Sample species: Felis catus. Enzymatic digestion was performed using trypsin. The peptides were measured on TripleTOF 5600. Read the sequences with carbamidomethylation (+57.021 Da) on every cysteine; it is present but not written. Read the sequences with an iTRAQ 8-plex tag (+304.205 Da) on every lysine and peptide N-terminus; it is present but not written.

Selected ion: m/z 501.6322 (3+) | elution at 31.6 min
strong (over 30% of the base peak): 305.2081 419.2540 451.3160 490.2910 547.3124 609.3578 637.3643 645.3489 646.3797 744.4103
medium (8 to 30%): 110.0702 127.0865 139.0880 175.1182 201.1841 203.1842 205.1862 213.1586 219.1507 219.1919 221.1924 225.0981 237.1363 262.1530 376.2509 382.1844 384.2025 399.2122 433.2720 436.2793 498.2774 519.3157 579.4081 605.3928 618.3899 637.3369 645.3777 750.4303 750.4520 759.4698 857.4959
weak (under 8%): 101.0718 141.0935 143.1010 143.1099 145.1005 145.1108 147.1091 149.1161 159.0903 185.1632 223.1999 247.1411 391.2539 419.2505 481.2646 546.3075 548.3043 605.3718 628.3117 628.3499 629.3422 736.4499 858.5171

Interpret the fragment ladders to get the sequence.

Precursor at m/z 501.6322 and 3+, hence neutral mass 1501.875 Da.

Starting from water plus a proton (19.018), the y series reads from the C-terminus:
y1 175.1182: +156.1004 = R
y2 262.1530: +87.0348 = S
y3 399.2122: +137.0592 = H
y4 498.2774: +99.0652 = V
y5 645.3489: +147.0715 = F
y6 744.4103: +99.0614 = V
y7 857.4959: +113.0856 = L/I
Between the last y ion and the whole peptide (MH+): 645.39 = a stretch that the mass alone does not identify

b ions read from the N-terminal end; the starting point is a proton (1.007):
b1 419.2540: +418.2467 = N with the terminal +304.21
b2 547.3124: +128.0584 = Q
b3 646.3797: +99.0673 = V
b4 759.4698: +113.0901 = L/I

The assignment is NQVLVFVHSR, and calculation gives its mass as 1501.867 Da. The ladders do not distinguish L from I.

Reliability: 0.99
Explained peaks: 547.3124 -> b2, 419.2540 -> b1, 744.4103 -> y6, 645.3489 -> y5, 646.3797 -> b3, 110.0702 -> immonium H, 498.2774 -> y4, 857.4959 -> y7, 382.1844 -> y3-NH3, 399.2122 -> y3, 519.3157 -> a2, 175.1182 -> y1, 759.4698 -> b4, 262.1530 -> y2, 213.1586 -> int VL, 384.2025 -> int FVH, 219.1507 -> int VF-CO, 225.0981 -> int HS, 618.3899 -> a3, 101.0718 -> immonium Q, 247.1411 -> int VF, 628.3117 -> y5-NH3, 185.1632 -> int VL-CO